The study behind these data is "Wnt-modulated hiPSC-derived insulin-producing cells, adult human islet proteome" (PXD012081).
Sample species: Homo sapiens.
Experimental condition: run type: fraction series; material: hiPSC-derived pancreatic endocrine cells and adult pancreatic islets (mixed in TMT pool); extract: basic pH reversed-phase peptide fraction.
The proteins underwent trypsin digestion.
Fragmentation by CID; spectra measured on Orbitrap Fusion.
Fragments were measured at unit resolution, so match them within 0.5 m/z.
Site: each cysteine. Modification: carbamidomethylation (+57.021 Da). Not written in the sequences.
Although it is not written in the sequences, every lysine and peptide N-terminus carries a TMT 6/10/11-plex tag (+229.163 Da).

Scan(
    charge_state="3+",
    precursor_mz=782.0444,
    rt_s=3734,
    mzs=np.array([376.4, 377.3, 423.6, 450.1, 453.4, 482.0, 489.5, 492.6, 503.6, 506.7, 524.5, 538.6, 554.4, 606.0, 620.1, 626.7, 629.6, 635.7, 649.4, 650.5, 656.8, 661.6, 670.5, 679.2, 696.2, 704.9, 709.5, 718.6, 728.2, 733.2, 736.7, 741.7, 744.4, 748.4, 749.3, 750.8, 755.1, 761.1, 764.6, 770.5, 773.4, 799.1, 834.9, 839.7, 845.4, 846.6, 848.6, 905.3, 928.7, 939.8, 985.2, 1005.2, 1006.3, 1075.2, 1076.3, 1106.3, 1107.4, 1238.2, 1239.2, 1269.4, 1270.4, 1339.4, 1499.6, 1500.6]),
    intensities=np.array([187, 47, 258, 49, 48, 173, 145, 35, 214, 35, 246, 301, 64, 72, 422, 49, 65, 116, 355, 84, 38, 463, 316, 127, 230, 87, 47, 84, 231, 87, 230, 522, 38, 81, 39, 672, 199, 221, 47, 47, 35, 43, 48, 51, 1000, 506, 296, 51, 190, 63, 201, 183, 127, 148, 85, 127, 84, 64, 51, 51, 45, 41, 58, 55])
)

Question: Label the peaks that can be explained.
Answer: 376.4 is y1 +K, 489.5 is y2 +I, 649.4 is y3 +C, 748.4 is y4 +V, 845.4 is y5 +P, 423.6 is y5(2+), 503.6 is y6(2+) +C, 635.7 is y8(2+) +YT, 656.8 is y14(3+), 905.3 is b5, 453.4 is b5(2+), 482.0 is b6(2+) +G, 538.6 is b7(2+) +I, 620.1 is b8(2+) +Y, 1339.4 is b9 +T, 670.5 is b9(2+), 1499.6 is b10 +C, 750.8 is b10(2+), 799.1 is b11(2+) +P, 848.6 is b12(2+) +V, 928.7 is b13(2+) +C, 985.2 is b14(2+) +I, 661.6 is b9-H2O(2+) or b3, 650.5 is y3 isotope, 749.3 is y4 isotope, 846.6 is y5 isotope, 1500.6 is b10 isotope

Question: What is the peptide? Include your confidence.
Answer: {"M(ox)HM(ox)EDGIYTCPVCIK": "99%"}

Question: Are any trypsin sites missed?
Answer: No site was missed.